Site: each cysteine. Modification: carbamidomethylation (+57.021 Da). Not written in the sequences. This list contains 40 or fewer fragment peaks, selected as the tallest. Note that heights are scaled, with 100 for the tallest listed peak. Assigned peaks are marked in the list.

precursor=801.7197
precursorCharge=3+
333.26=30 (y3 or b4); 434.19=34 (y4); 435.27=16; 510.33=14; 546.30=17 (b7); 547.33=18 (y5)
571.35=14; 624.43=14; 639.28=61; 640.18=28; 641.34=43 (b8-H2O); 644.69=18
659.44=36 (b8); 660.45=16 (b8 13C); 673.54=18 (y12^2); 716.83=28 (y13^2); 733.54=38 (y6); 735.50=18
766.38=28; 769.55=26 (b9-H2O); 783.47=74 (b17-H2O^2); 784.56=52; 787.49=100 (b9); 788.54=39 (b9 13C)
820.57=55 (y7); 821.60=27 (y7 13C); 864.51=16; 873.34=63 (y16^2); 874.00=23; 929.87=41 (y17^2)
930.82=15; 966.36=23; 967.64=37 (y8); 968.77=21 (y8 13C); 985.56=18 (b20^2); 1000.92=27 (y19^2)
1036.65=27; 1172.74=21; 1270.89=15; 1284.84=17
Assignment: ASSSAAALQPSSSSGFFSWLTGEK (prob. 0.99)
Modified residues: none; Chemical formula: C106H159N27O37; Monoisotopic mass: 2402.1390 Da; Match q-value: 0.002; Cleavage: one end was not made by the enzyme

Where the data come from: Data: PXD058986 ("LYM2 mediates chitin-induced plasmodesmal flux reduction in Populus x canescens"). Sample origin: Populus tremula x Populus alba. Sample details: strain: INRA 717-1B4; material: leaf; extract: chitin bead affinity pull-down, SDS-PAGE gel slice in-gel tryptic digest. Digest: trypsin. Spectra from LTQ Orbitrap Velos. Fragment m/z values are accurate only to about 0.5.